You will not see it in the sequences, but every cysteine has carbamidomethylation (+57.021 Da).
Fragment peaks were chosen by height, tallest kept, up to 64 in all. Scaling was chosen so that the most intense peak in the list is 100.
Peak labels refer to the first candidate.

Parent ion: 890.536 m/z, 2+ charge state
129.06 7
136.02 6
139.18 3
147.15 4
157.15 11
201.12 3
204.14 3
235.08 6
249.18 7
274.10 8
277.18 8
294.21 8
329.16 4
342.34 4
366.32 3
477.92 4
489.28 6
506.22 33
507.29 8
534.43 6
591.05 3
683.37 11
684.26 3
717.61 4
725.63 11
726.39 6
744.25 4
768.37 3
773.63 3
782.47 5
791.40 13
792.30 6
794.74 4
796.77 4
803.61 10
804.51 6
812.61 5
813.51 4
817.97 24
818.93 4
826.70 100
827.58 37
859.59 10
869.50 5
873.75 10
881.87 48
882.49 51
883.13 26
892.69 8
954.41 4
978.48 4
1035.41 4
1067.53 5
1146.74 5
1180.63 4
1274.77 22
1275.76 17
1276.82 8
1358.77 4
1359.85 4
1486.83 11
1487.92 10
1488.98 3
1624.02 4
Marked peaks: imm. Y 136.02, y1 147.15, y2-NH3 201.12, b2-NH3 277.18, b2 294.21, b4-NH3 489.28, b4 506.22, b4 13C 507.29, b12 2+ 725.63, y14-H2O 2+ 803.61, y14 2+ 812.61, b14 2+ 817.97, y7 826.70, y7 13C 827.58, precursor-H2O 2+ 881.87, precursor-NH3 2+ 882.49, b8 954.41, b9 1067.53, b10 1180.63, y11 1274.77, y11 13C 1275.76, y13 1486.83, y13 13C 1487.92, y14 1624.02
Putative peptide: RHPDYSVVLLLRLAK
Conf.: high
Alternatives: n/a
PTMs: none
Calculated mass: 1779.0519 Da
Protein match: Albumin (ALB, P02768)
Position in protein: 361-375
Taxon: Homo sapiens
Measured neutral mass: 1779.057 Da
Residues whose order the peaks leave open: P3-D4, Y5-V8, L11-R12, L13-A14

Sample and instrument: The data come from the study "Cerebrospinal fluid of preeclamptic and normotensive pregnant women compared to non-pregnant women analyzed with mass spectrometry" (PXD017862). Taxonomy: Homo sapiens. Recorded for this sample: material: cerebrospinal fluid; clinical group: non-pregnant. Proteolysis: trypsin. Mass spectrometer: Orbitrap Fusion Lumos. Fragmentation method: HCD. Fragment masses are of low resolution, good to about 0.5 m/z.